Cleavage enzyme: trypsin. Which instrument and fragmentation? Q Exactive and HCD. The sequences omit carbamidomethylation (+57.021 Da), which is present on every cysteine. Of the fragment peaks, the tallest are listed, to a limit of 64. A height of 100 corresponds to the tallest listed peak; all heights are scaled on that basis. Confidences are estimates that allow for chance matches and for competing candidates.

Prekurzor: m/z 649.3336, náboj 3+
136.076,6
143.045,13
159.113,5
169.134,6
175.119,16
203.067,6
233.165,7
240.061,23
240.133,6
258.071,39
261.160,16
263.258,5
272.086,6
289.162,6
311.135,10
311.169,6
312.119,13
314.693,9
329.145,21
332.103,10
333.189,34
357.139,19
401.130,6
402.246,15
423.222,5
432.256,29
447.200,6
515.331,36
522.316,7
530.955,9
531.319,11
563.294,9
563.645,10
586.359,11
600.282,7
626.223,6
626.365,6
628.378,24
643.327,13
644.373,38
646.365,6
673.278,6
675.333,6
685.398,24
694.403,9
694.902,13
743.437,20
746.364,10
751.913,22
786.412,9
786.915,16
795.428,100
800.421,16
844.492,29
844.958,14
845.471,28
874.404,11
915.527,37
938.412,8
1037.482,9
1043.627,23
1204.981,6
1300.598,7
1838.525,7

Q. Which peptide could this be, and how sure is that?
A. (fo)-NDVSDSDKKATIELLNR
Confidence in the match: high, 85%
Next best: none

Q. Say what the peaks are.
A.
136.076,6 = unknown
143.045,13 = b1
159.113,5 = unknown
169.134,6 = unknown
175.119,16 = y1
203.067,6 = internal-SD
233.165,7 = unknown
240.061,23 = b2-H2O
240.133,6 = unknown
258.071,39 = b2
261.160,16 = unknown
263.258,5 = unknown
272.086,6 = unknown
289.162,6 = y2
311.135,10 = unknown
311.169,6 = unknown
312.119,13 = unknown
314.693,9 = unknown
329.145,21 = a3
332.103,10 = unknown
333.189,34 = unknown
357.139,19 = b3
401.130,6 = unknown
402.246,15 = y3
423.222,5 = unknown
432.256,29 = unknown
447.200,6 = unknown
515.331,36 = y4
522.316,7 = unknown
530.955,9 = unknown
531.319,11 = unknown
563.294,9 = unknown
563.645,10 = y15³⁺
586.359,11 = unknown
600.282,7 = unknown
626.223,6 = unknown
626.365,6 = y5-H2O
628.378,24 = unknown
643.327,13 = precursor-H2O³⁺
644.373,38 = y5
646.365,6 = unknown
673.278,6 = unknown
675.333,6 = unknown
685.398,24 = y12-H2O²⁺
694.403,9 = y12²⁺
694.902,13 = y12²⁺ isotope
743.437,20 = unknown
746.364,10 = unknown
751.913,22 = y13²⁺
786.412,9 = unknown
786.915,16 = y14-NH3²⁺
795.428,100 = y14²⁺
800.421,16 = unknown
844.492,29 = unknown
844.958,14 = y15²⁺
845.471,28 = unknown
874.404,11 = unknown
915.527,37 = unknown
938.412,8 = unknown
1037.482,9 = unknown
1043.627,23 = unknown
1204.981,6 = unknown
1300.598,7 = unknown
1838.525,7 = unknown